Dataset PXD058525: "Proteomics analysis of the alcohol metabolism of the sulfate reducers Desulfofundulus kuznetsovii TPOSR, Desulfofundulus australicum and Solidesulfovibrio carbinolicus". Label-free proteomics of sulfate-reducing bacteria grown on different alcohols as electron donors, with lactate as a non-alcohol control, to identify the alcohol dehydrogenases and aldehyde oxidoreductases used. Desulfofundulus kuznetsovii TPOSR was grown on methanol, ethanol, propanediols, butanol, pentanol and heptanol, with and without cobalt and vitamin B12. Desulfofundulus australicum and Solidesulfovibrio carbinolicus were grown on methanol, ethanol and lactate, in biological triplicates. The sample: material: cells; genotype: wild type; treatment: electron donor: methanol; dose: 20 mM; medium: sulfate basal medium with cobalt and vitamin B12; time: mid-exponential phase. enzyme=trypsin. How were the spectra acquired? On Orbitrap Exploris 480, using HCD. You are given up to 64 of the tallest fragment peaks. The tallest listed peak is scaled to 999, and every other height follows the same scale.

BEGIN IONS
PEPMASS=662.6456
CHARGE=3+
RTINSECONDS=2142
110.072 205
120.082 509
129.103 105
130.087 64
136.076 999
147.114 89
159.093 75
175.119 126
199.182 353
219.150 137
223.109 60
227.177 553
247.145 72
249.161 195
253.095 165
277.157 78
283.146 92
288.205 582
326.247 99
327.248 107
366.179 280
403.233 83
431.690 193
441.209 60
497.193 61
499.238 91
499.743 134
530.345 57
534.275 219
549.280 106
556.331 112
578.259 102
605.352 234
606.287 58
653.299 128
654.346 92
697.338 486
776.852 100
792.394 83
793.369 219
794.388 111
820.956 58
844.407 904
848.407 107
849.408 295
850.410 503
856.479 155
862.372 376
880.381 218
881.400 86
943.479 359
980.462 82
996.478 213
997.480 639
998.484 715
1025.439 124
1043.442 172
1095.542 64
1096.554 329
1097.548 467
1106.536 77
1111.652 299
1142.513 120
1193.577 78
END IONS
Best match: DHIPDSQSYVFYMDIR (secure, 99%)
Molecular formula: C89H128N22O28S
Cleavages seen: 12 of 15
From protein: Disulfide reductase (C3Y92_00565, A0A4P6HJ47)
Precursor neutral mass: 1984.915 Da
What each peak is:
* 110.072 = immonium H
* 120.082 = immonium F
* 136.076 = immonium Y
* 175.119 = y1
* 219.150 = int VF-CO
* 247.145 = int VF
* 253.095 = b2
* 288.205 = y2
* 366.179 = b3
* 403.233 = y3
* 431.690 = b8-H2O(2+)
* 534.275 = y4
* 578.259 = b5
* 697.338 = y5
* 844.407 = y6
* 862.372 = b8-H2O
* 880.381 = b8
* 943.479 = y7
* 1025.439 = b9-H2O
* 1043.442 = b9
* 1106.536 = y8
* 1142.513 = b10
* 1193.577 = y9